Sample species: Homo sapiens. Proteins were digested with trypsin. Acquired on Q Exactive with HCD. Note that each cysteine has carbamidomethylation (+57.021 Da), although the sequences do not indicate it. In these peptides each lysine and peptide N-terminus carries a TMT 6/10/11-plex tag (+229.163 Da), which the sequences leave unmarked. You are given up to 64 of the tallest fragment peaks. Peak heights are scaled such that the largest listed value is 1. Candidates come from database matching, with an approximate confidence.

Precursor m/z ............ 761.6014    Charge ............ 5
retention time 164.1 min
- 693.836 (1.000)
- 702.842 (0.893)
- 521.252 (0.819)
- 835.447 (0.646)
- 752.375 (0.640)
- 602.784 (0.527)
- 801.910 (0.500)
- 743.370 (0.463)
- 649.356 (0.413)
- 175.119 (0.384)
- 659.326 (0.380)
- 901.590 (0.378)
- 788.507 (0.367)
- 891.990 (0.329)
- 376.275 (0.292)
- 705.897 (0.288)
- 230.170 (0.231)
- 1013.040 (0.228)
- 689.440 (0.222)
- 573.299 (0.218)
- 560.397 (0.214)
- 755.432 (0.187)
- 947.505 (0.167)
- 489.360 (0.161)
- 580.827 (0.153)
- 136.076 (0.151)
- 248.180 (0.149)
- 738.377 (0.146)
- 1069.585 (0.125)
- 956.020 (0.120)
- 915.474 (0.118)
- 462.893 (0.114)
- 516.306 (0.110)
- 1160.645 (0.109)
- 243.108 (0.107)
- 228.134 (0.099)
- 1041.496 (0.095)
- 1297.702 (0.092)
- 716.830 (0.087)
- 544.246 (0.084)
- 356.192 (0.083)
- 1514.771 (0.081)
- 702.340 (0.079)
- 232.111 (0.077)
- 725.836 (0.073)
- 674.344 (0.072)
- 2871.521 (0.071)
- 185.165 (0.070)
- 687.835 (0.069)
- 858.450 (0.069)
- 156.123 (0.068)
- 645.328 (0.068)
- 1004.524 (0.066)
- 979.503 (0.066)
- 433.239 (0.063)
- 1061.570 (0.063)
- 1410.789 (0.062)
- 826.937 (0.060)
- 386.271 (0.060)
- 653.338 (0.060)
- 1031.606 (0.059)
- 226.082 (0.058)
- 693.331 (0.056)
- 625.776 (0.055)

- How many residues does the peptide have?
  Peptide length = 28 residues.

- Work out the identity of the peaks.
  immonium Y 136.076
y(1) 175.119
cleaved tag 230.170
int. LNQ 356.192
b(1) 386.271
y(9)^3 433.239
y(7)^2 516.306
b(7)-18^2 544.246
y(5) 573.299
y(8)^2 580.827
b(8)-18^2 625.776
y(9)^2 649.356
y(6) 674.344
y(10)^2 705.897
b(10)-18^2 725.836
y(11)^2 755.432
y(12)-17^2 826.937
y(12)^2 835.447
y(13)^2 891.990
y(14)-17^2 947.505
y(14)^2 956.020
y(15)-17^2 1004.524
y(15)^2 1013.040
y(7) 1031.606
b(7)-64 1041.496
y(16)^2 1069.585
y(8) 1160.645
y(9) 1297.702
y(10) 1410.789

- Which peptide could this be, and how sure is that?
  RM[Oxidation]PCAEDYLSVVLNQLCVLHEKTPVSDR
Estimated confidence: very high, 99%
Runners-up: -

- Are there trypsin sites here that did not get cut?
  No cut occurred after R1 and K22, so the count is 2.